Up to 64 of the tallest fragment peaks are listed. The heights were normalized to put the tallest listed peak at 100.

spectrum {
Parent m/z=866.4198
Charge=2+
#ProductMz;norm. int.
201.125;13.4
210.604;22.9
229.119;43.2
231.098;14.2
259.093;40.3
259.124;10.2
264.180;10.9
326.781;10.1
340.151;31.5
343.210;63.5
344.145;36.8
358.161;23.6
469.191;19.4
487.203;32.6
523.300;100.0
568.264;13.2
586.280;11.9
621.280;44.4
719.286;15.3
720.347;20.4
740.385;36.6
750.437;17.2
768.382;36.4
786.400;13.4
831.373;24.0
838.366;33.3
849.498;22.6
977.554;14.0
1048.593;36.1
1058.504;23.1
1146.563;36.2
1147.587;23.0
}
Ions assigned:
343.21,y3+
621.28,y5+
720.35,y6+
1146.56,y10+
259.09,b2+
358.16,b3+
487.20,b4+
586.28,b5+
523.30,y5-H3PO4+
750.44,y7-H3PO4+
831.37,y7-NH3+
849.50,y8-H3PO4+
977.55,y9-H3PO4+
1058.50,y9-NH3+
1048.59,y10-H3PO4+
340.15,b3-H2O+
469.19,b4-H2O+
568.26,b5-H2O+
231.10,a2+
201.13,int EV-CO
229.12,int EV
Hits:
1. EEVEVAQVQVPT(+79.97)PAR (0.99)
Chemical formula: C71H119N20O28P
Theoretical neutral mass: 1730.8240 Da
Precursor mass error: +0.6 ppm
Intensity explained: 72%
Bond coverage: 7 of 14
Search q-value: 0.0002
Observed mass: 1730.825 Da
Residues the ladder does not order: A6-Q9, P11-T12, P13-R15

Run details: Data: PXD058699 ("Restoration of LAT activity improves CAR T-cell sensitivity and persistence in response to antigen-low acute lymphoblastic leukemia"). The sample analysed here came from Homo sapiens. The protease here was trypsin. What were the spectra measured on? Q Exactive HF-X. Peaks come from MaxQuant's processed lists, in which most multiply charged fragments are given as 1+.